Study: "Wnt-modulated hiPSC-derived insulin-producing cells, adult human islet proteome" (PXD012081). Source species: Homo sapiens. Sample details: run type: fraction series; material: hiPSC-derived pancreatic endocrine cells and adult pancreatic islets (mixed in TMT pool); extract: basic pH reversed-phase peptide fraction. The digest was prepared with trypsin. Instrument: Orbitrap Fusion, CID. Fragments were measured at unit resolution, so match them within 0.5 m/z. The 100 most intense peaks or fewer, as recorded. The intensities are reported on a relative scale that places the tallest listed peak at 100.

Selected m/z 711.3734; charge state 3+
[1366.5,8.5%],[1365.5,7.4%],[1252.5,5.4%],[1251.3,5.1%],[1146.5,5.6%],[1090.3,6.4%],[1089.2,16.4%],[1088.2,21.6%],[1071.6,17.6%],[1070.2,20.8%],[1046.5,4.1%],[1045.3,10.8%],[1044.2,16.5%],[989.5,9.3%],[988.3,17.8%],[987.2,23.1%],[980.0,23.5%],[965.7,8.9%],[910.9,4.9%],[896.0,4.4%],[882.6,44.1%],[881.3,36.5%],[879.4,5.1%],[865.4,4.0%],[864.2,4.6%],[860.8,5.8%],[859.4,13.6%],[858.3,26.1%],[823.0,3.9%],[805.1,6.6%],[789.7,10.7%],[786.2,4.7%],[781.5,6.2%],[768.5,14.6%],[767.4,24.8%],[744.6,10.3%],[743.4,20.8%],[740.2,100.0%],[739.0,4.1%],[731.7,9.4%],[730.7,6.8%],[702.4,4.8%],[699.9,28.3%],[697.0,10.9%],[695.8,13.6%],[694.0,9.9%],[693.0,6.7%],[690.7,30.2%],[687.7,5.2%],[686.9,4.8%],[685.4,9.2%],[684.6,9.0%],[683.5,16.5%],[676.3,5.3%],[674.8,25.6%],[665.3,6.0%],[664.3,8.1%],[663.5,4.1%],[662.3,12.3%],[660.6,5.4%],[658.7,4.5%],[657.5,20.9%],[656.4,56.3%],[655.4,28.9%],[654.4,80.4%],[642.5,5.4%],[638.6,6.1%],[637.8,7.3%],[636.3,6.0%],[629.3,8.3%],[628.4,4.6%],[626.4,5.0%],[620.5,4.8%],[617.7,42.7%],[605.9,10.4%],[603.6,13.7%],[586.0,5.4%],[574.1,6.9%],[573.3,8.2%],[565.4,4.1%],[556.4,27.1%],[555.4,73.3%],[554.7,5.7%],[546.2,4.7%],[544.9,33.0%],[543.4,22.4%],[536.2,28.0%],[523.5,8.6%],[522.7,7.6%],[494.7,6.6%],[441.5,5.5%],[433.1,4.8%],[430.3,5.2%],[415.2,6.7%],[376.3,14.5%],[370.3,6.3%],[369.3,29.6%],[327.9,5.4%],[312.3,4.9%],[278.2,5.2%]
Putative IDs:
* (tmt)-EALISDETYNIVWGHR (near certain, 99%)
Mods: a TMT 6/10/11-plex tag on the N-terminus | Backbone bonds with an ion: 14 of 15 | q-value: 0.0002
Marked peaks: y2 = 312.3; y3 = 369.3; y3 M+1 = 370.3; b2 = 430.3; y8^2 = 522.7; b3 = 543.4; b8^2 = 544.9; y4 = 555.4; y4 M+1 = 556.4; y9^2 = 573.3; b9^2 = 626.4; y5-H2O = 636.3; y10^2 = 637.8; y5 = 654.4; y5 M+1 = 655.4; b4 = 656.4; b4 M+1 = 657.5; b10^2 = 683.5; y11^2 = 695.8; y12^2 = 739.0; b11^2 = 740.2; b5 = 743.4; y6 = 767.4; y6 M+1 = 768.5; b12^2 = 789.7; b6 = 858.3; b6 M+1 = 859.4; y7 = 881.3; b13^2 = 882.6; b14^2 = 910.9; b15^2 = 980.0; b10 = 1365.5